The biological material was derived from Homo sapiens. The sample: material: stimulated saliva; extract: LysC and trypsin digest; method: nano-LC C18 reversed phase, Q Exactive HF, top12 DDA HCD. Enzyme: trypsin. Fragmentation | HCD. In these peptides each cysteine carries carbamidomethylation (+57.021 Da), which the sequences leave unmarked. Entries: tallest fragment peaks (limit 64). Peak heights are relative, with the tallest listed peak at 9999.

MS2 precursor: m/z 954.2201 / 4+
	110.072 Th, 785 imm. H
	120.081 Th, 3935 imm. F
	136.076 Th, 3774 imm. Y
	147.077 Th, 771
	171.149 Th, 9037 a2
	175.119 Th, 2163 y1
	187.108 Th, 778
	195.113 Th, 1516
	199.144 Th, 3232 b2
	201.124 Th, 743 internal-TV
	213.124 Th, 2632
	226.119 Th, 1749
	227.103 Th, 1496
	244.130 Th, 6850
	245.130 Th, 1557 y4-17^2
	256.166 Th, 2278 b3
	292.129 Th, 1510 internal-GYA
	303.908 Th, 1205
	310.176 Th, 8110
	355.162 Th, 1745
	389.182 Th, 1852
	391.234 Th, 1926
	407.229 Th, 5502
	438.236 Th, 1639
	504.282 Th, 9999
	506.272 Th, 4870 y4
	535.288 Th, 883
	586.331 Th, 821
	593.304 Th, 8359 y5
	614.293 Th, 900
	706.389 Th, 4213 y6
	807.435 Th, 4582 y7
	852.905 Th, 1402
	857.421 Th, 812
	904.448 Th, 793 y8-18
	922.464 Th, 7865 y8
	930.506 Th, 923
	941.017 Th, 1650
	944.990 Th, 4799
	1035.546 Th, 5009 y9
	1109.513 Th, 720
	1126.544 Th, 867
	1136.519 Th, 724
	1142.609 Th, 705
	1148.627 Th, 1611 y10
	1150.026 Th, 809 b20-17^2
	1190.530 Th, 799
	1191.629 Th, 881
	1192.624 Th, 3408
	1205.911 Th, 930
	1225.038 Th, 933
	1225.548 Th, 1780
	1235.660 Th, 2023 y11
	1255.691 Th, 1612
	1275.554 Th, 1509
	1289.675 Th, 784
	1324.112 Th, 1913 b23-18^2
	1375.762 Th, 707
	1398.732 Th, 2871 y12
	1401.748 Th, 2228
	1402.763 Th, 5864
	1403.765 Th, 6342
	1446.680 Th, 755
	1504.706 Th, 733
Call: VVGYAFDQVDDHLQTPYHETVYSLLDTLSPAYR as its M+1 isotope (good)
Mods: none
Theoretical neutral mass: 3811.8370 Da
Protein match: GSK3B-interacting protein (GSKIP, Q9P0R6)
Taxon: Homo sapiens